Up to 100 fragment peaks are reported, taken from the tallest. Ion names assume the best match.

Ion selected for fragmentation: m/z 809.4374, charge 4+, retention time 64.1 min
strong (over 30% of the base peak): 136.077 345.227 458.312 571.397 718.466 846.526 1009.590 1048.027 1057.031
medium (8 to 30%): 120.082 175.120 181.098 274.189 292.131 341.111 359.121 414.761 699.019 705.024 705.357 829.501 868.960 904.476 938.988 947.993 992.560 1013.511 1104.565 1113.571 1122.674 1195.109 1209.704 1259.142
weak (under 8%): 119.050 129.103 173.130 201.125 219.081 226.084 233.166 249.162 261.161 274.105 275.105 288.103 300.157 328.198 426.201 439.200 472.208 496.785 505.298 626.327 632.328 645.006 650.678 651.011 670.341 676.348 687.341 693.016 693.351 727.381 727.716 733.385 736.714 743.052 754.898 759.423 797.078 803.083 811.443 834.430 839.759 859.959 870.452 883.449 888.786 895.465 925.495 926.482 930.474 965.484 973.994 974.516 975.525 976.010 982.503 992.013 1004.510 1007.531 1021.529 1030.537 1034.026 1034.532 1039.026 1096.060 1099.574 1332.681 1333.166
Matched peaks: 175.120: y1 +R, 274.189: y2 +V, 345.227: y3 +A, 458.312: y4 +I, 571.397: y5 +L, 718.466: y6 +F, 846.526: y7 +Q, 1009.590: y8 +Y, 505.298: y8^2+, 1122.674: y9 +I, 1209.704: y10 +S, 359.121: b3 +END, 472.208: b4 +I, 687.341: b6 +KS, 754.898: b13^2+, 811.443: b14^2+ +I, 868.960: b15^2+ +D, 904.476: b16^2+ +A, 947.993: b17^2+ +S, 632.328: b17^3+, 1013.511: b18^2+ +M, 1057.031: b19^2+ +S, 705.024: b19^3+, 1113.571: b20^2+ +I, 1195.109: b21^2+ +Y, 797.078: b21^3+, 1259.142: b22^2+ +Q, 839.759: b22^3+, 1332.681: b23^2+ +F, 888.786: b23^3+, 926.482: b24^3+ +L, 328.198: y3-NH3, 829.501: y7-NH3, 992.560: y8-NH3, 496.785: y8-NH3^2+, 226.084: b2-H2O, 341.111: b3-H2O, 859.959: b15-H2O^2+, 895.465: b16-H2O^2+, 938.988: b17-H2O^2+, 1004.510: b18-H2O^2+, 1048.027: b19-H2O^2+, 1104.565: b20-H2O^2+, 173.130: SI-CO internal, 201.125: SI internal, 219.081: SM internal, 233.166: FL-CO internal, 261.161: FL internal, 274.105: DAS internal, 292.131: YQ internal, 300.157: AID internal, 439.200: YQF internal, 120.082: immonium F, 136.077: immonium Y, 705.357: b19^3+ isotope
Plausible peptides:
1. ENDIKSYFGRKVAIDASMSIYQFLIAVR: 0.99
Modifications: none
Elemental formula: C147H232N38O42S
Calculated mass: 3233.6907 Da
Precursor mass error: +9.2 ppm
Protein: Flap endonuclease 1 (FEN1, P39748)
Position in protein: 20-47
Protein's organism: Homo sapiens
Measured neutral mass: 3233.720 Da
Stretches of unproven order: E1-D3, K5-S6, Y7-A13

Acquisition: Taxonomy: Homo sapiens. Proteins were digested with trypsin. These are HCD spectra.